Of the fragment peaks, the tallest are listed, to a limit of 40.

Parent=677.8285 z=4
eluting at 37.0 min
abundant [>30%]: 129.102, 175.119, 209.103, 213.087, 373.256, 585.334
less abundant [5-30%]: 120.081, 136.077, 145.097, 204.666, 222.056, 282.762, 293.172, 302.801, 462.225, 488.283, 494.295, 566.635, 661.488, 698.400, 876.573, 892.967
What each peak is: y1 at 175.119, y3 at 373.256, y4 at 488.283, y5 at 585.334, y5²⁺ at 293.172, b2 at 209.103, internal PD at 213.087, imm(Y) at 136.077
Candidate: HAKPQTANKYNEGPDEDDLPDVVR - toss-up

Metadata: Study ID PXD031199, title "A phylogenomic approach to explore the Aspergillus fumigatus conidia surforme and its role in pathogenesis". The sample: material: conidial surface peptides (trypsin shaving); medium: potato dextrose agar. The protein sample was treated with trypsin for digestion. The instrument was Q Exactive HF.